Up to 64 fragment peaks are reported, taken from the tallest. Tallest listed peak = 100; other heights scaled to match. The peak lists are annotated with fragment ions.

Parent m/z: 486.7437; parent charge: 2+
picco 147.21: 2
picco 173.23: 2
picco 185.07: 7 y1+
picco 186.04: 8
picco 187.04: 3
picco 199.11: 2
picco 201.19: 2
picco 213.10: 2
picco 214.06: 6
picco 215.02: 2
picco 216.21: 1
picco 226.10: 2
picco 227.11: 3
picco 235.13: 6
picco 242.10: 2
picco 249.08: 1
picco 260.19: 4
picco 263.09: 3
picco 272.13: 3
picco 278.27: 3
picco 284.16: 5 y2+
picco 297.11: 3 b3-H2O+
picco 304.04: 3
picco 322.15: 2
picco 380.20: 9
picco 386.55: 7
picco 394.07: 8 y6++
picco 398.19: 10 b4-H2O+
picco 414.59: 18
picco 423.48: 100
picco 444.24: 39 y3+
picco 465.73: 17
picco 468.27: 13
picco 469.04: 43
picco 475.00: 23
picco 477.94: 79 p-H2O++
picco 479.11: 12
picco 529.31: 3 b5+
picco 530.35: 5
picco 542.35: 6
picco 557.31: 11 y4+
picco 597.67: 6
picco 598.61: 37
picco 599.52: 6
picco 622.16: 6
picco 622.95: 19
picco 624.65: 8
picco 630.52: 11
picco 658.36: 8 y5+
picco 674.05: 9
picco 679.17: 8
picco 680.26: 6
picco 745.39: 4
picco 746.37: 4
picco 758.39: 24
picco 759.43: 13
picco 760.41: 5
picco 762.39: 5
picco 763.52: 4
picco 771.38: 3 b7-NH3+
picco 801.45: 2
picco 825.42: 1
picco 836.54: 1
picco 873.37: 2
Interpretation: EGQTIC(+57.02)VR(+10.01), probability 99%
Mass error: -0.6 ppm | Bonds covered: 6 of 7 | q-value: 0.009 | Organism: Homo sapiens | Order not fixed by the main ion series: E1-G2

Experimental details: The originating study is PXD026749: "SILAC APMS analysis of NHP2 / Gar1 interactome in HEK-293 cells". The origin of the sample is Homo sapiens. Digestion: trypsin. Spectra were acquired on LTQ Orbitrap Elite. Expect fragment mass errors of up to 0.5 m/z.